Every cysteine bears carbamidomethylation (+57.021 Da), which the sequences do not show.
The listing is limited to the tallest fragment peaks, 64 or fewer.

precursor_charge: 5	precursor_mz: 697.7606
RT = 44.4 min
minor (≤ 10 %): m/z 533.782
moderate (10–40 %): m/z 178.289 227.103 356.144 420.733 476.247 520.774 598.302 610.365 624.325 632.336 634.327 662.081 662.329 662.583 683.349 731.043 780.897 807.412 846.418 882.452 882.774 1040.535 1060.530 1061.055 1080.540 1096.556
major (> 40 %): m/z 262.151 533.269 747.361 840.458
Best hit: KRPEVTEPEEVASEEK(gg)LHK(gg)PPVDVGVDSR
Match probability: 0.40
Other possibilities: something unlisted, 0.60
Precursor neutral mass: 3483.767 Da
Peak labels: 840.458 [b7], 533.269 [y5], 747.361 [y7], 262.151 [y2], 1040.535 [y10], 632.336 [y6], 420.733 [b7(2+)], 882.452 [y22(3+)], 520.774 [y10(2+)], 356.144 [int(EPE)], 610.365 [b5], 1060.530 [y17(2+)], 227.103 [int(PE)], 731.043 [y18(3+)], 683.349 [b12(2+)], 476.247 [y4], 598.302 [b10(2+)], 533.782 [b9(2+)]

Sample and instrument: The biological source of the sample is Mus musculus. Sample details: material: tibialis anterior muscle (pooled); extract: diGly (K-ε-GG) ubiquitin remnant peptide enrichment. Protein cleavage by trypsin. Peptides were fragmented with HCD and the spectra were recorded on Orbitrap Fusion Lumos.